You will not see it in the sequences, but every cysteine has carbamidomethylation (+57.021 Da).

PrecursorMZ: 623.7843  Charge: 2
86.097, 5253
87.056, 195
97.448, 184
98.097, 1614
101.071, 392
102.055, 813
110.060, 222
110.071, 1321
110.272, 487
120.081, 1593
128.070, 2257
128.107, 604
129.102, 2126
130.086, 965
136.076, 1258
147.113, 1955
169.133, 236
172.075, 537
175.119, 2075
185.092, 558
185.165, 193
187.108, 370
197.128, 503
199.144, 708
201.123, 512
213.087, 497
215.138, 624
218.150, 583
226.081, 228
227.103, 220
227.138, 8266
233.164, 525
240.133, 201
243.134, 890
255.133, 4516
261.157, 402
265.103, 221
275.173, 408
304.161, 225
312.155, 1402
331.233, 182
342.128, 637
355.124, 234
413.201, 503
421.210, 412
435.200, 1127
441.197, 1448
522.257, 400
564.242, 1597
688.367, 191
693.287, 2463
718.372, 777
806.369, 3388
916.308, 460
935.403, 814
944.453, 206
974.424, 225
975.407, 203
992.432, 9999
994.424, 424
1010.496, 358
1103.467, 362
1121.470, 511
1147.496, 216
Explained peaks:
mz,ion
175.119,y1
304.161,y2
435.200,y3
564.242,y4
693.287,y5
806.369,y6
935.403,y7
992.432,y8
1121.470,y9
255.133,b2
312.155,b3
441.197,b4
974.424,y8-H2O
975.407,y8-NH3
1103.467,y9-H2O
98.097,a1
227.138,a2
413.201,a4
215.138,int(EL-CO)
243.134,int(EL)
86.097,imm L/I
102.055,imm E
Suggested sequence: (+26)-VEGELEEMER
P(correct): 75%
Next best: other 25%
Measured neutral mass: 1245.554 Da

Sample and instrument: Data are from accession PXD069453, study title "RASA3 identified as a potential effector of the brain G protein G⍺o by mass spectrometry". The origin of the sample is Mus musculus. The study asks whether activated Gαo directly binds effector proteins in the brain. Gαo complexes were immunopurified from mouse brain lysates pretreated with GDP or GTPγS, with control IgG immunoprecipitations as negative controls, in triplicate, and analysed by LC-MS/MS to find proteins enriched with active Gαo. The sample: material: whole brain lysate immunoprecipitate; treatment: anti-Gαo IP, GDP; dose: 100 µM nucleotide; extract: gel plug in-gel tryptic digest. The peptides come from proteins digested with trypsin. Fragmentation was carried out by HCD, with Q Exactive Plus as the instrument.